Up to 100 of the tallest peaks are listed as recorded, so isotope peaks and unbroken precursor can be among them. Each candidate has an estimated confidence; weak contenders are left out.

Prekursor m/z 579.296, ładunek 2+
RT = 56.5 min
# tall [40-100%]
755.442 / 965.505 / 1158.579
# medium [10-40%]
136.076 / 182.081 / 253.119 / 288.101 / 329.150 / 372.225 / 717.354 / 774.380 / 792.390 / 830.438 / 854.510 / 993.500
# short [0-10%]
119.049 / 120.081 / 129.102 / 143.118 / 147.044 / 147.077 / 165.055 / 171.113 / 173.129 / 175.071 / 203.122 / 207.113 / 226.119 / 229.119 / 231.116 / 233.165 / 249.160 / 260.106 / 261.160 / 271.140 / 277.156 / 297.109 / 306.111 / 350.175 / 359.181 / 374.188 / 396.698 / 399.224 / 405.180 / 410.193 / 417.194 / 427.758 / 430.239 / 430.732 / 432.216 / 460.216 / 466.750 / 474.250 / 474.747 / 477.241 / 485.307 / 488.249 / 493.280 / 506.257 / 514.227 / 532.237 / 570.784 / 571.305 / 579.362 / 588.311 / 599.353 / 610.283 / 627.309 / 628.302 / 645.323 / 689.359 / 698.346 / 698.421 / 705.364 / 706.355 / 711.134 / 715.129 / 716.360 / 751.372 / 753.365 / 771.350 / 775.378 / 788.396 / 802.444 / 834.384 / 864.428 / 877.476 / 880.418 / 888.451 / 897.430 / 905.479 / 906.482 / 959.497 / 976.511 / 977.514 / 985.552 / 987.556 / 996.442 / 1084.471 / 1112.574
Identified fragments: 182.081 y1 +Y; 253.119 y2 +A; 897.430 y8; 261.160 b2 +FI; 705.364 b6; 792.390 b7 +S; 396.698 b7++; 905.479 b8 +L; 976.511 b9 +A; 372.225 b3-NH3; 774.380 b7-H2O; 888.451 b8-NH3; 233.165 a2; 877.476 a8; 570.784 parent-NH3++; 120.081 immonium F; 136.076 immonium Y; 775.378 b7-H2O 13C; 906.482 b8 13C; 977.514 b9 13C
Call: FIKDSNSLAY
Confidence: 99%
Calculated monoisotopic mass: 1156.5764 Da
Share of listed intensity explained: 24%
Cleavages seen: 5 of 9
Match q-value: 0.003
Taxon: Homo sapiens
Neutral mass: 1156.577 Da
Residues whose order the peaks leave open: F1-I2, K3-N6

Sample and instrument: Organism: Homo sapiens. Experimental condition: material: primary tumor tissue (colon); clinical group: colorectal adenocarcinoma; extract: HLA class I peptides (W6/32 immunoprecipitation). The peptides under study were measured in the absence of a protease digestion step. The measurements were made on Orbitrap Ascend.